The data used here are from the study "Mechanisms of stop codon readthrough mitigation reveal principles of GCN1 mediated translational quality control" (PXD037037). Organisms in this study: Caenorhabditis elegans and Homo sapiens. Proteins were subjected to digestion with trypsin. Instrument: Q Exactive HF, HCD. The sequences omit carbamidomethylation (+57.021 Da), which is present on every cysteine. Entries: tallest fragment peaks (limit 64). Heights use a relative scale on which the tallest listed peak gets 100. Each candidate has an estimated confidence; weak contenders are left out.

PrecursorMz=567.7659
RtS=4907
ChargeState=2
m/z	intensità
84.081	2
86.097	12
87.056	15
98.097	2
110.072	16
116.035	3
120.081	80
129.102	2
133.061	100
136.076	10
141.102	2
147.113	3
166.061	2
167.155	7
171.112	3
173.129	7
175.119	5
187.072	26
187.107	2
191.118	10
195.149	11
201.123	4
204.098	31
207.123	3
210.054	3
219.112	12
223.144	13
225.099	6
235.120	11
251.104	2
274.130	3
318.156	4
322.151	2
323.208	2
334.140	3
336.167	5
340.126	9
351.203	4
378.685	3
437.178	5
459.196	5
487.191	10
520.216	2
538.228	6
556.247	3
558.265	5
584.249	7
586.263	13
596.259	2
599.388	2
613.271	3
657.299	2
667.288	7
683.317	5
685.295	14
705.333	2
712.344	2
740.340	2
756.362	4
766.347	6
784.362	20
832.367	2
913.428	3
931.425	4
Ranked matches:
1. TPHSDFVFAN [high]
Modifications: none
Elemental formula: C52H71N13O16
Mass error: +2.7 ppm
Explained intensity: 74%
Backbone bonds with an ion: 6 of 9
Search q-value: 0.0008
From protein: NADH dehydrogenase [ubiquinone] 1 alpha subcomplex subunit 10, mitochondrial (nuo-4, Q21233)
Position in protein: 180-189
Organism: Caenorhabditis elegans
Termini: one end was not made by the enzyme
Fragment ions:
133.061 → y1
120.081 → imm. F
204.098 → y2
187.072 → y2-NH3
784.362 → b7
110.072 → imm. H
87.056 → imm. N
685.295 → b6
219.112 → int FA
235.120 → int PH
487.191 → int HSDF
191.118 → int FA-CO
340.126 → int HSD
667.288 → b6-H2O
584.249 → int PHSDF
225.099 → int HS
766.347 → b7-H2O
538.228 → b5
683.317 → int PHSDFV
336.167 → b3
437.178 → int PHSD
318.156 → b3-H2O
931.425 → b8
913.428 → b8-H2O
334.140 → y3-NH3
116.035 → y1-NH3
207.123 → int PH-CO
171.112 → a2
657.299 → a6
322.151 → int PHS
520.216 → b5-H2O